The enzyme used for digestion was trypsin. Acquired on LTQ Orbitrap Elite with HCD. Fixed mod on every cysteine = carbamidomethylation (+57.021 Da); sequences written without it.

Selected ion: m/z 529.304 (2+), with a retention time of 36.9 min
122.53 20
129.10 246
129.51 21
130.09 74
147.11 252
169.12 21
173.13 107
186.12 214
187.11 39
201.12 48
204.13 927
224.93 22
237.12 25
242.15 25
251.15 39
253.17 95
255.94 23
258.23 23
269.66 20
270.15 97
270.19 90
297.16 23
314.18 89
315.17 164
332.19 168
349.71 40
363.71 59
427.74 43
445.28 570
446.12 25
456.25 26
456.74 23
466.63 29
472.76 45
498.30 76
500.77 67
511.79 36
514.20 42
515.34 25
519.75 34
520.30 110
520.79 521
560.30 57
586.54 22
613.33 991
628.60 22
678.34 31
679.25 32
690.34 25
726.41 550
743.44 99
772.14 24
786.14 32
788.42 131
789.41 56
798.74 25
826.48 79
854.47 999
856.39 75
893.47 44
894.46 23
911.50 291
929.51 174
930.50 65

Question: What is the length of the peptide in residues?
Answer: Number of residues: 9.

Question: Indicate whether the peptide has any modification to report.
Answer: No.

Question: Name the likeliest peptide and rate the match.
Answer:
#1 LRVEDIQGK [firm, 99%]

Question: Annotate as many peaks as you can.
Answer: 147.11 y1 | 204.13 y2 | 332.19 y3 | 445.28 y4 | 560.30 y5 | 788.42 y7 | 472.76 y8²⁺ | 270.19 b2 | 498.30 b4 | 613.33 b5 | 726.41 b6 | 363.71 b6²⁺ | 854.47 b7 | 427.74 b7²⁺ | 911.50 b8 | 456.25 b8²⁺ | 129.10 y1-H2O | 130.09 y1-NH3 | 186.12 y2-H2O | 187.11 y2-NH3 | 314.18 y3-H2O | 315.17 y3-NH3 | 253.17 b2-NH3 | 894.46 b8-NH3 | 826.48 a7 | 520.30 prec-H2O²⁺ | 520.79 prec-NH3²⁺ | 242.15 IQ internal